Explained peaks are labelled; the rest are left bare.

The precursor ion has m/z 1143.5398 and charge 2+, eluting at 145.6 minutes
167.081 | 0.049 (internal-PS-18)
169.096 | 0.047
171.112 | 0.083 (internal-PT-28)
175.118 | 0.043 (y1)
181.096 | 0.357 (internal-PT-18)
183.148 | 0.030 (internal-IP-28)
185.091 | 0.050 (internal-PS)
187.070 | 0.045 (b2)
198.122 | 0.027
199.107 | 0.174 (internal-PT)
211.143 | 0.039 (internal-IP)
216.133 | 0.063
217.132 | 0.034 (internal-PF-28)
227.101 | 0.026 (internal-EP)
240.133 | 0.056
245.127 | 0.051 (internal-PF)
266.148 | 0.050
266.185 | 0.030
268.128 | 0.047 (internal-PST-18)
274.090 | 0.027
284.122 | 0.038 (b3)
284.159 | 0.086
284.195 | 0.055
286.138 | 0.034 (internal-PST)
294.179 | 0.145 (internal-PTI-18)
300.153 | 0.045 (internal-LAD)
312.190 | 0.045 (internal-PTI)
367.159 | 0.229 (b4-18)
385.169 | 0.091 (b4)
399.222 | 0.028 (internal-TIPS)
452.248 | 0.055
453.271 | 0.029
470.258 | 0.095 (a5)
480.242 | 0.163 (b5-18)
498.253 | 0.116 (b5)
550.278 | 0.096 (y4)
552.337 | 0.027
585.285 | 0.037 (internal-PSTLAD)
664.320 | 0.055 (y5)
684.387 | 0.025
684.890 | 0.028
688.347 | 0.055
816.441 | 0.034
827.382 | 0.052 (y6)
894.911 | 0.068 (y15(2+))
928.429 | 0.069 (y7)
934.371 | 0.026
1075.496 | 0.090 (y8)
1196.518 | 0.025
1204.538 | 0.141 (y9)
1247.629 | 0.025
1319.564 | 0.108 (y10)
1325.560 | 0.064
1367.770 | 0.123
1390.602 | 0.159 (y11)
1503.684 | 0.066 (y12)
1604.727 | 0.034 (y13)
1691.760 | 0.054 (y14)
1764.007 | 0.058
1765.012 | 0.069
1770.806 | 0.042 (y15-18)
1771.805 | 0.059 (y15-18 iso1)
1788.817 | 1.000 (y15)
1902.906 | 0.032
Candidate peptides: {"GEPTIPSTLADEFTYNPFMR": 0.99}
Mods: none; Elemental formula: C103H152N24O33S; Precursor error: -1.0 ppm; Share of listed intensity explained: 79%; Cleavages seen: 16 of 19; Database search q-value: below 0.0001; Protein match: Hydroxyacylglutathione hydrolase, mitochondrial (HAGH, A0A671YDA6); Position in protein: 189-208; Organism: Sparus aurata; Order not fixed by the main ion series: G1-E2, P17-M19

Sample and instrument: This sample is of Sparus aurata origin. Gilthead seabream were exposed to mild and more intense levels of different stressors (overcrowding, repeated net-handling, hypoxia) in triplicate tanks, with four fish per tank sampled. Skin mucus proteomes were profiled by shotgun proteomics to find minimally invasive stress biomarkers and stress-related pathway changes. The protease here was trypsin. Run on Q Exactive.